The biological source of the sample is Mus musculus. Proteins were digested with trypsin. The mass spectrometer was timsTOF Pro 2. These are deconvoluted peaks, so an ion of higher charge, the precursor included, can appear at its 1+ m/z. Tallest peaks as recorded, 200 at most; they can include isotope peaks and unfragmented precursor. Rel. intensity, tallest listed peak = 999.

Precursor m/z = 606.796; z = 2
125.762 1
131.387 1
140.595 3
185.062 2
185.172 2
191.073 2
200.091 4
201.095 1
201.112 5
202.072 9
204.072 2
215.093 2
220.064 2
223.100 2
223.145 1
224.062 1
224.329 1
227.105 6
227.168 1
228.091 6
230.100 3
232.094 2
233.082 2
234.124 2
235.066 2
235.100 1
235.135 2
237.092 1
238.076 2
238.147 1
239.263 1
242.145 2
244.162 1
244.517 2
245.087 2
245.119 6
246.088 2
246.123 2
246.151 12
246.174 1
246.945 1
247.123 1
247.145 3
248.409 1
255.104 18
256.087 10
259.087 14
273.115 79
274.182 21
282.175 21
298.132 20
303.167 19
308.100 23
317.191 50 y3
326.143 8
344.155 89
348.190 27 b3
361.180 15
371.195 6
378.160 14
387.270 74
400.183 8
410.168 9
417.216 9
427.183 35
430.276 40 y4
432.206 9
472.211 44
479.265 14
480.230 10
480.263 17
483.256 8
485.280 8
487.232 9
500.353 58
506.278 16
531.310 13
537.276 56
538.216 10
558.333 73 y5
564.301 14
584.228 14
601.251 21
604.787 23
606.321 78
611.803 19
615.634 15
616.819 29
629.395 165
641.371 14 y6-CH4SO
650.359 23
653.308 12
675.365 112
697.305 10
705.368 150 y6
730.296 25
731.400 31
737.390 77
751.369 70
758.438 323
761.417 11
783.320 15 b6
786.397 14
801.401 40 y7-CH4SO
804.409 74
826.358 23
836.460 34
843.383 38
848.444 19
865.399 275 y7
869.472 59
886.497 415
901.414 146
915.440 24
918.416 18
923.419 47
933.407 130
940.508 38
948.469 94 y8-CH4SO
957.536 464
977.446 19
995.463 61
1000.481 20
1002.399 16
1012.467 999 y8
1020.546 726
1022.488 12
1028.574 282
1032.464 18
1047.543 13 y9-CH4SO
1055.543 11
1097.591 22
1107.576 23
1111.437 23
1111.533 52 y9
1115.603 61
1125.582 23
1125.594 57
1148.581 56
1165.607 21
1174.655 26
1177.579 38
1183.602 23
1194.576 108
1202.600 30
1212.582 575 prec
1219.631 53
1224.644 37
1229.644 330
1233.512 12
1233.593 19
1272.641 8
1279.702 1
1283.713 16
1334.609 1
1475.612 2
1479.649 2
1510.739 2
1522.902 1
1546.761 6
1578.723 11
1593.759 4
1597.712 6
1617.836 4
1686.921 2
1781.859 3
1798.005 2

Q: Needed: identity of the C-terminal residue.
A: Arginine (R).

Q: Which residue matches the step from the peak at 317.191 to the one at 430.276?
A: The step is 113.085; leucine or isoleucine (L/I) has residue mass 113.084 and matches it.

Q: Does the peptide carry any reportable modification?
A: Yes. To report: carbamidomethylation on C4 and oxidation on M5.

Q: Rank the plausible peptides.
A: TVFC[Carbamidomethyl]M[Oxidation]QLAAR
Confidence: firm, 99%